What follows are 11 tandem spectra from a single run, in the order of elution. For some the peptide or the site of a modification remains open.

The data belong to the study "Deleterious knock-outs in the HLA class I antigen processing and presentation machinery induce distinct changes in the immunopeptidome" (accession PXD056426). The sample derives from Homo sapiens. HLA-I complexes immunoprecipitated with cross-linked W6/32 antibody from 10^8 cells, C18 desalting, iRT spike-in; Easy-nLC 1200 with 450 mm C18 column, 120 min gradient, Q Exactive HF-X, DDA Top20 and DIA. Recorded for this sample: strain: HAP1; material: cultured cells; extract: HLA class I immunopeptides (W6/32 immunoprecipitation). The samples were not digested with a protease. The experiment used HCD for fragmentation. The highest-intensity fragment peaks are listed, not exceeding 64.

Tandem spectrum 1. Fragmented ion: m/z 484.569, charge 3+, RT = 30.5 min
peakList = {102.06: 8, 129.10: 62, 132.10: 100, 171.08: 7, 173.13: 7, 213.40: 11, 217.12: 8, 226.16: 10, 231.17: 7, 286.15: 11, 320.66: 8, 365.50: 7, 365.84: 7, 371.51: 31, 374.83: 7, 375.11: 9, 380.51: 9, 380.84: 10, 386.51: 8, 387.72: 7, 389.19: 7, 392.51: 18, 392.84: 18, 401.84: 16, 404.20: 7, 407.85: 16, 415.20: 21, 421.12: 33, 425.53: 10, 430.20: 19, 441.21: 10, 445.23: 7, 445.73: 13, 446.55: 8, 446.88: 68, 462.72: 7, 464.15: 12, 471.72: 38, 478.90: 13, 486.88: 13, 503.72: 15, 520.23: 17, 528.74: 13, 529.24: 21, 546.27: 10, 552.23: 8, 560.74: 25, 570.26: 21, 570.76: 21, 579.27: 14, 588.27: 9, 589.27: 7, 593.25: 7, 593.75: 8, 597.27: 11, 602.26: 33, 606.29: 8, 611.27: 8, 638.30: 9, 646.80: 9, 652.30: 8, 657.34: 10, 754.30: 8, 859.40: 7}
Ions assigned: 132.10: y1; 231.17: y2; 286.15: b2; 415.20: b3; 529.24: b4; 657.34: b5; 859.40: b7; 430.20: b7 2+; 503.72: b8 2+; 560.74: b9 2+; 611.27: b10 2+; 320.66: b5-NH3 2+; 552.23: b9-NH3 2+; 602.26: b10-H2O 2+; 464.15: internal SDM[+15.9949]N; 102.06: E immonium
First choice: REENKSDM[+15.9949]NTVL (confidence 0.99)

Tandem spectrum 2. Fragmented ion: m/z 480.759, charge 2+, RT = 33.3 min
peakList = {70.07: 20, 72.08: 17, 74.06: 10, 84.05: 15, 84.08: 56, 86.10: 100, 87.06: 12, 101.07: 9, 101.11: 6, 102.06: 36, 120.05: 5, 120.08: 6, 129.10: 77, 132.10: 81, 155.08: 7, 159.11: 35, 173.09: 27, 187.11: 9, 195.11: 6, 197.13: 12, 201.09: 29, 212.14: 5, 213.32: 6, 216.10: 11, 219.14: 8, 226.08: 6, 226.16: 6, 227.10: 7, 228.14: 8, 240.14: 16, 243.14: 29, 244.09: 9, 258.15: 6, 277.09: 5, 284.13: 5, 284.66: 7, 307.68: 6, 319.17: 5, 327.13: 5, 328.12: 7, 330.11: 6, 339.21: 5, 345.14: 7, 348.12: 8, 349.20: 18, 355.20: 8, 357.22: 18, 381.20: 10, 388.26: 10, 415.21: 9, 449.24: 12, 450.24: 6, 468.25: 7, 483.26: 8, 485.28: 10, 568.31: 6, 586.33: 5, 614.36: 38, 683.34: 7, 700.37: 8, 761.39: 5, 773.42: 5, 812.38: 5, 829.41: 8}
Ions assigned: 132.10: y1; 258.15: b2; 357.22: b3; 485.28: b4; 586.33: b5; 700.37: b6; 829.41: b7; 415.21: b7 2+; 243.14: y2-H2O; 240.14: b2-H2O; 339.21: b3-H2O; 468.25: b4-NH3; 568.31: b5-H2O; 284.66: b5-H2O 2+; 683.34: b6-NH3; 812.38: b7-NH3; 101.11: a1; 327.13: internal TNE-H2O; 345.14: internal TNE; 72.08: V immonium; 74.06: T immonium; 84.05: E-H2O immonium; 84.08: K-NH3 immonium; 86.10: L/I immonium; 87.06: N immonium; 101.07: Q immonium; 102.06: E immonium
First choice: KEVQTNEL (confidence 0.90)

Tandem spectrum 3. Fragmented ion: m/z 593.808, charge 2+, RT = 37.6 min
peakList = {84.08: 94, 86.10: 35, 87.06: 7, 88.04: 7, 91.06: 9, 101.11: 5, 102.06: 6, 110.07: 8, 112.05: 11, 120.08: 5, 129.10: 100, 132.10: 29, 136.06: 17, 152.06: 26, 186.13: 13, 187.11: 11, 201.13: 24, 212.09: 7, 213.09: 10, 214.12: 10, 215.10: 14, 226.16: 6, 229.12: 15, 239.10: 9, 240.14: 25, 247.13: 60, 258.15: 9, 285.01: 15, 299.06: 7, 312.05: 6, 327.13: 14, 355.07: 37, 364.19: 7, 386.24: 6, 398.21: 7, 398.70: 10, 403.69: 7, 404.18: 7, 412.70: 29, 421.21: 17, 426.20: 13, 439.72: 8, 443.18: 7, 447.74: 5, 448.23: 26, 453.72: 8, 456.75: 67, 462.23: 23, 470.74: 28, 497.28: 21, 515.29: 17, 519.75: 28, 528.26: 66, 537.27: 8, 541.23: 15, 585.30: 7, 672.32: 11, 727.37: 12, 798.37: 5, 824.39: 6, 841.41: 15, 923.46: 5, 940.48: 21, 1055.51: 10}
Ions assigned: 132.10: y1; 247.13: y2; 672.32: y6; 258.15: b2; 386.24: b3; 515.29: b4; 727.37: b6; 364.19: b6 2+; 841.41: b7; 421.21: b7 2+; 940.48: b8; 470.74: b8 2+; 1055.51: b9; 528.26: b9 2+; 229.12: y2-H2O; 240.14: b2-H2O; 497.28: b4-H2O; 824.39: b7-NH3; 412.70: b7-NH3 2+; 923.46: b8-NH3; 462.23: b8-NH3 2+; 519.75: b9-NH3 2+; 101.11: a1; 585.30: parent-NH3 2+; 186.13: internal NV-CO; 187.11: internal VD-CO; 213.09: internal PD; 214.12: internal NV; 215.10: internal VD; 327.13: internal PDN; 426.20: internal PDNV; 541.23: internal PDNVD; 84.08: K-NH3 immonium; 86.10: L/I immonium; 87.06: N immonium; 88.04: D immonium; 102.06: E immonium
First choice: KEKEPDNVDL (confidence 0.99)

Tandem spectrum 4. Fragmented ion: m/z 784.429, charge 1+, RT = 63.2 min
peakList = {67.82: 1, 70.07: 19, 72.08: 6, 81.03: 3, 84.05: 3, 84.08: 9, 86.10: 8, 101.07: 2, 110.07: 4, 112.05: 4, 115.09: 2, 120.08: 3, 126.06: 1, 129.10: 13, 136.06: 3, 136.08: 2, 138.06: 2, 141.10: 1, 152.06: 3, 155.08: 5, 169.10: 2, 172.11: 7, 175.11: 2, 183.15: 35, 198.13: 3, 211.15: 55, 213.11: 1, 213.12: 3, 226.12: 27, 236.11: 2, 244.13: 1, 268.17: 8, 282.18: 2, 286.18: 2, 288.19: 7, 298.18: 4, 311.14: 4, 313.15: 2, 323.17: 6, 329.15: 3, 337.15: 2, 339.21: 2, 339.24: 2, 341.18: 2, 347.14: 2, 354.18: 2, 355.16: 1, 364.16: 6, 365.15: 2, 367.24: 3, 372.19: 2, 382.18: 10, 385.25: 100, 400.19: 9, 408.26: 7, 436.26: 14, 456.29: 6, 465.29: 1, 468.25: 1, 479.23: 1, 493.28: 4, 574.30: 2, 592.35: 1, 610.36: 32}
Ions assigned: 175.11: y2; 288.19: y3; 385.25: y4; 456.29: y5; 610.36: y7; 329.15: b4; 400.19: b5; 367.24: y4-H2O; 311.14: b4-H2O; 382.18: b5-H2O; 479.23: b6-H2O; 244.13: a3; 372.19: a5; 141.10: internal AP-CO; 155.08: internal PG; 169.10: internal AP; 183.15: internal PI-CO; 211.15: internal PI; 226.12: internal PGA; 268.17: internal PIG; 282.18: internal API; 313.15: internal SPGA; 323.17: internal PGAP; 339.21: internal GAPI; 436.26: internal PGAPI; 493.28: internal PGAPIG; 70.07: P immonium; 72.08: V immonium; 86.10: L/I immonium
First choice: SSPGAPIGV (confidence 0.99)

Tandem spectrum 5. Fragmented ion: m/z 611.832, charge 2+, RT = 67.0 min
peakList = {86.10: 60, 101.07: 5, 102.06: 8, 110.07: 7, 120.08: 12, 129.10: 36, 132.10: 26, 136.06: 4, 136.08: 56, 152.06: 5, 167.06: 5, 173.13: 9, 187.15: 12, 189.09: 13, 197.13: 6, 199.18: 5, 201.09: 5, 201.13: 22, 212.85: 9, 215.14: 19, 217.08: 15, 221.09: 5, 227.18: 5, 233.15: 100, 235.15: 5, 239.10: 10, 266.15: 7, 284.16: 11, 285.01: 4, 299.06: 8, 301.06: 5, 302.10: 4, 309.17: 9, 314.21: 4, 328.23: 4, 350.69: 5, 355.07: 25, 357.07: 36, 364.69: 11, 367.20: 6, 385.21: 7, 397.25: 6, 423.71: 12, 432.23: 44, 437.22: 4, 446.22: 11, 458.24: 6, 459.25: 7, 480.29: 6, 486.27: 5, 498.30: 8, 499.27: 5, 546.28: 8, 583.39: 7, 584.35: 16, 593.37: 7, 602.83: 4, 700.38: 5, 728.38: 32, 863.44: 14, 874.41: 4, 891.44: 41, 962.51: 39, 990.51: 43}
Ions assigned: 132.10: y1; 233.15: y2; 217.08: b2; 486.27: b4; 728.38: b6; 364.69: b6 2+; 891.44: b7; 446.22: b7 2+; 990.51: b8; 546.28: b9 2+; 215.14: y2-H2O; 314.21: y3-H2O; 874.41: b7-NH3; 437.22: b7-H2O 2+; 189.09: a2; 700.38: a6; 863.44: a7; 962.51: a8; 602.83: parent-H2O 2+; 173.13: internal VT-CO; 201.13: internal VT; 86.10: L/I immonium; 101.07: Q immonium; 102.06: E immonium; 136.08: Y immonium
First choice: SELRNQYVTL (confidence 0.99)

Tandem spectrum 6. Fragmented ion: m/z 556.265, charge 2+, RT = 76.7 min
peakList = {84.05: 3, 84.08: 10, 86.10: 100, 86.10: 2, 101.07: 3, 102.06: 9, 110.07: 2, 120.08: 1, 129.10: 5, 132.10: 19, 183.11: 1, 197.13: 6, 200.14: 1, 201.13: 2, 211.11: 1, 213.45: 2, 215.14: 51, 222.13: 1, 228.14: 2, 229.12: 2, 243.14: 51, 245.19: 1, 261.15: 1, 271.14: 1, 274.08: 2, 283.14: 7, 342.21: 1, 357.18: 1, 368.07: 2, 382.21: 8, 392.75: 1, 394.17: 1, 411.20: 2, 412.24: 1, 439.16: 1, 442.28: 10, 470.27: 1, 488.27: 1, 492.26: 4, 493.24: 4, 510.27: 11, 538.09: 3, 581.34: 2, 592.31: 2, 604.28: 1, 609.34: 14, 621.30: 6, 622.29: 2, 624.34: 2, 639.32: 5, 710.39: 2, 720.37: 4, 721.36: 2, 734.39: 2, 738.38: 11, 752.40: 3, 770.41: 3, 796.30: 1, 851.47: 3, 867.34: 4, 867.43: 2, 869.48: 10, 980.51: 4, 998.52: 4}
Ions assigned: none
First choice: no confident match

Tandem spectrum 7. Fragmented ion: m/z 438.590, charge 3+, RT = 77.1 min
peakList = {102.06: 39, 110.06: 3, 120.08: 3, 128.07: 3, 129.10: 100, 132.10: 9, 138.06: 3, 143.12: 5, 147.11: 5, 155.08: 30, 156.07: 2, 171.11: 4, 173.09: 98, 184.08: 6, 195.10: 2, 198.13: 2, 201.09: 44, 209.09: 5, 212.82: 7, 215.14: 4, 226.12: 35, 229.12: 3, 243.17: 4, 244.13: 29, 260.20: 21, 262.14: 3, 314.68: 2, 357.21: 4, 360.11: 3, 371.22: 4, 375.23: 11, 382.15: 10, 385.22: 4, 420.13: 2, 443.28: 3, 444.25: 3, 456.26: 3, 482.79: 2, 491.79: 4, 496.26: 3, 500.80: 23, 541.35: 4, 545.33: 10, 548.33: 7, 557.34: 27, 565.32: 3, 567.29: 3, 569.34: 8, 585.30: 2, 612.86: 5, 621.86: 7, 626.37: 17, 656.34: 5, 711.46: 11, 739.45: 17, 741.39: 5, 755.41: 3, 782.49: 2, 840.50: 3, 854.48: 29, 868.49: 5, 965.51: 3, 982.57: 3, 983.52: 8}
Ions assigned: 132.10: y1; 260.20: y2; 375.23: y3; 545.33: y5; 443.28: y8 2+; 500.80: y9 2+; 557.34: y10 2+; 621.86: y11 2+; 201.09: b2; 585.30: b5; 656.34: b6; 243.17: y2-NH3; 357.21: y3-H2O; 982.57: y9-H2O; 491.79: y9-H2O 2+; 548.33: y10-H2O 2+; 612.86: y11-H2O 2+; 567.29: b5-H2O; 173.09: a2; 143.12: internal LG-CO; 171.11: internal LG; 229.12: internal LD; 244.13: internal DK; 385.22: internal LDR; 456.26: internal LDRA; 102.06: E immonium
First choice: AELDRALGIDKL (confidence 0.99)

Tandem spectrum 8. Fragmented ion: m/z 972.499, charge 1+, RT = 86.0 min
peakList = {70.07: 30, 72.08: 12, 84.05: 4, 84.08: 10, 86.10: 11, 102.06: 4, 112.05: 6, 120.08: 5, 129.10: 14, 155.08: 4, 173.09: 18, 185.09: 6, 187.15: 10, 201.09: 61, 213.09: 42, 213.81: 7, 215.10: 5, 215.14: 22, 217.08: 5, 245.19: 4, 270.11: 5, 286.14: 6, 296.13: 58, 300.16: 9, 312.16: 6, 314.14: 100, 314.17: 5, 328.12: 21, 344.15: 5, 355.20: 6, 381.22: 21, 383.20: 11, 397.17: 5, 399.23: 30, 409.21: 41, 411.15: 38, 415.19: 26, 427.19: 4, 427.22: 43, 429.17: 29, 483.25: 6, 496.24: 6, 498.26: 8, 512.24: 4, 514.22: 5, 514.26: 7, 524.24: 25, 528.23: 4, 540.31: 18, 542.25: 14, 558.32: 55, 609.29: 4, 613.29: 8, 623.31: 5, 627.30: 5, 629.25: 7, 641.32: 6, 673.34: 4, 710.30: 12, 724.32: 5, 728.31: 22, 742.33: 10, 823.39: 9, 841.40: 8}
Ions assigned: 245.19: y2; 558.32: y5; 673.34: y6; 201.09: b2; 300.16: b3; 415.19: b4; 512.24: b5; 728.31: b7; 841.40: b8; 540.31: y5-H2O; 397.17: b4-H2O; 710.30: b7-H2O; 823.39: b8-H2O; 173.09: a2; 296.13: internal PDT-H2O; 312.16: internal VDP; 314.14: internal PDT; 328.12: internal DPD; 344.15: internal EVD; 427.19: internal VDPD; 427.22: internal PDTI; 429.17: internal DPDT; 70.07: P immonium; 72.08: V immonium; 84.05: E-H2O immonium; 86.10: L/I immonium; 102.06: E immonium
First choice: AEVDPDTIL (confidence 0.99)

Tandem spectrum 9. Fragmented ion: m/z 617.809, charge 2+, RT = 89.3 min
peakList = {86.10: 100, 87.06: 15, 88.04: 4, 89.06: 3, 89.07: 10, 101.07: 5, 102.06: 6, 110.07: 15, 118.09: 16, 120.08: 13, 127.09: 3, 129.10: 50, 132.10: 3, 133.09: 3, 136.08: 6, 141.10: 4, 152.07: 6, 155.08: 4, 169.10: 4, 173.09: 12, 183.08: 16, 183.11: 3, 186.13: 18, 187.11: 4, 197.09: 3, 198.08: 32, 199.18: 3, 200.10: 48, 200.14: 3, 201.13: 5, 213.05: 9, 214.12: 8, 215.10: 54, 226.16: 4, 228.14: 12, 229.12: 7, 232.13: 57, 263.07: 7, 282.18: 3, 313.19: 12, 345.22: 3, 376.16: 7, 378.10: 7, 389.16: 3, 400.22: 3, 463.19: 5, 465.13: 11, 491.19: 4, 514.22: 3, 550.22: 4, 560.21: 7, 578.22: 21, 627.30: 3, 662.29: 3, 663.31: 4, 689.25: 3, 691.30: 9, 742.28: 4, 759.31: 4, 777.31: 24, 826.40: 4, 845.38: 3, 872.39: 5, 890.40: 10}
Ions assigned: 118.09: y1; 232.13: y2; 345.22: y3; 200.10: b2; 313.19: b3; 400.22: b4; 662.29: b6; 777.31: b7; 890.40: b8; 214.12: y2-H2O; 215.10: y2-NH3; 183.08: b2-NH3; 759.31: b7-H2O; 826.40: b8-CH4SO; 872.39: b8-H2O; 183.11: internal LS-H2O; 200.14: internal IN-CO; 201.13: internal LS; 228.14: internal IN; 229.12: internal DL; 263.07: internal DM[+15.9949]; 376.16: internal M[+15.9949]DL; 378.10: internal DM[+15.9949]D; 463.19: internal LSDM[+15.9949]; 465.13: internal SDM[+15.9949]D; 491.19: internal DM[+15.9949]DL; 86.10: L/I immonium; 87.06: N immonium; 88.04: D immonium; 101.07: Q immonium
First choice: AQLSDM[+15.9949]DLINV (confidence 0.99)

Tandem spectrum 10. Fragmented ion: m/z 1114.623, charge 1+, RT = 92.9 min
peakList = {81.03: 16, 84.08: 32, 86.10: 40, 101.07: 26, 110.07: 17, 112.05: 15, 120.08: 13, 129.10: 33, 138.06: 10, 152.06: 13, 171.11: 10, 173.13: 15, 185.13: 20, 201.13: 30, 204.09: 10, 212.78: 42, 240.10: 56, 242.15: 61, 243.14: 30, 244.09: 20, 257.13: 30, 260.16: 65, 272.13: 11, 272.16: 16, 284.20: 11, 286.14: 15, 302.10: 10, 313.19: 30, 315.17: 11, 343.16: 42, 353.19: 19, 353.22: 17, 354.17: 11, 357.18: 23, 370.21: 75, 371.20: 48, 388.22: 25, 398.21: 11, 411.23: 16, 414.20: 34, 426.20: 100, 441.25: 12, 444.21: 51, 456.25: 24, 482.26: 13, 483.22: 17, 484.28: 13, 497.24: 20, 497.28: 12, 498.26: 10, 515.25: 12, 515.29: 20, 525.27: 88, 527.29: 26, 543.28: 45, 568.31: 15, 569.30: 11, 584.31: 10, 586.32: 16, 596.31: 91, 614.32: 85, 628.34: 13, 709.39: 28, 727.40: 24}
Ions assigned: 260.16: y2; 388.22: y3; 201.13: b2; 272.16: b3; 444.21: b5; 543.28: b6; 614.32: b7; 727.40: b8; 242.15: y2-H2O; 370.21: y3-H2O; 426.20: b5-H2O; 525.27: b6-H2O; 596.31: b7-H2O; 709.39: b8-H2O; 173.13: a2; 515.29: a6; 586.32: a7; 244.09: internal AGD; 272.13: internal GDV; 284.20: internal VAL; 286.14: internal DVA; 313.19: internal ALQ; 343.16: internal AGDV; 357.18: internal LAGD; 441.25: internal ALQQ; 86.10: L/I immonium; 101.07: Q immonium
First choice: SLAGDVALQQL (confidence 0.99)

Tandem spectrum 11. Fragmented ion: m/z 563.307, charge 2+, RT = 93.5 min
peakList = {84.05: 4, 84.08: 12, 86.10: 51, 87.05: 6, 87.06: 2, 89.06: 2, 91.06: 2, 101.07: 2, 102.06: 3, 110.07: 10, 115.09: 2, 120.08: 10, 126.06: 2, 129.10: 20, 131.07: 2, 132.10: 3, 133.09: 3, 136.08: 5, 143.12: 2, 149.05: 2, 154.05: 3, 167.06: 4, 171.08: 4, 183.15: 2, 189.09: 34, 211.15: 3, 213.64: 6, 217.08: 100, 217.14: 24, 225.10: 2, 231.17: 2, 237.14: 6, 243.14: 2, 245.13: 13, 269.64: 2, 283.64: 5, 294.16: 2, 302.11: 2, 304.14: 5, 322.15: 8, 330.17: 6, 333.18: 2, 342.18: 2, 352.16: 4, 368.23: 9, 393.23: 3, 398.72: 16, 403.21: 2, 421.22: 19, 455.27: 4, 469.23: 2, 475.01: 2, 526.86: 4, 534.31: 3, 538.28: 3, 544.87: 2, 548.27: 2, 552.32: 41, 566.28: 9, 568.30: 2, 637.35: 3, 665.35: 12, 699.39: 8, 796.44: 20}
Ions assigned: 132.10: y1; 231.17: y2; 368.23: y3; 455.27: y4; 552.32: y5; 699.39: y6; 796.44: y7; 398.72: y7 2+; 217.08: b2; 330.17: b3; 534.31: y5-H2O; 189.09: a2; 183.15: internal LP-CO; 211.15: internal LP; 217.14: internal PF-CO; 225.10: internal SH; 237.14: internal HV; 243.14: internal EL; 245.13: internal PF; 304.14: internal PSH-H2O; 322.15: internal PSH; 342.18: internal PFP; 421.22: internal PSHV; 469.23: internal FPSH; 566.28: internal PFPSH; 665.35: internal PFPSHV; 84.05: E-H2O immonium; 86.10: L/I immonium; 102.06: E immonium; 110.07: H immonium; 120.08: F immonium
First choice: SELPFPSHVL (confidence 0.99)